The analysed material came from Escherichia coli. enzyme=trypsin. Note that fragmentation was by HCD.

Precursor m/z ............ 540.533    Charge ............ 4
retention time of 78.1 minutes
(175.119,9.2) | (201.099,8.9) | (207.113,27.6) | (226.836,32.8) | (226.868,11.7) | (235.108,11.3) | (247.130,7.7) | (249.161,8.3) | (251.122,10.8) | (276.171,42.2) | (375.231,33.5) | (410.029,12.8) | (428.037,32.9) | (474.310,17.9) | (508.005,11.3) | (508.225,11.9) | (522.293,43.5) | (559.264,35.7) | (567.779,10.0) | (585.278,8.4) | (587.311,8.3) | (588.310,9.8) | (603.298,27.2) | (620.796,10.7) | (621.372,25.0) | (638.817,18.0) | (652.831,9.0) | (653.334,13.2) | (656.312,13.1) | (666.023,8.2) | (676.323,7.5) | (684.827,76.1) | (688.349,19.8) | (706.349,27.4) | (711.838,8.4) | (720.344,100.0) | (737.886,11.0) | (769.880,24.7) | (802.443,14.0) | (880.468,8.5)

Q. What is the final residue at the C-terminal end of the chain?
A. The residue is glutamate (E).

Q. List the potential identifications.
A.
1. YAMGHGGLRPEAAGAVVFKVE, 99%

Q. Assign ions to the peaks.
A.
  207.113 a(2)
  235.108 b(2)
  247.130 y(2)
  276.171 int. FK
  375.231 y(3)
  474.310 int. VVFK
  522.293 y(4)
  585.278 b(11)++
  620.796 b(12)++
  621.372 y(5)
  656.312 b(13)++
  666.023 y(20)+++
  676.323 b(14)-NH3++
  684.827 b(14)++
  711.838 b(15)-NH3++
  720.344 b(15)++
  769.880 b(16)++

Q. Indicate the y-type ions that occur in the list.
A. y2, y3, y4, y5 and y20.

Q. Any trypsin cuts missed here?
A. Missed after K19; count 1.

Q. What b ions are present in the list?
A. b2, b11, b12, b13, b14, b15 and b16.

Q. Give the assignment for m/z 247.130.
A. The peak at m/z 247.130 comes from y(2), that is, the last 2 residues (VE), charge 1+.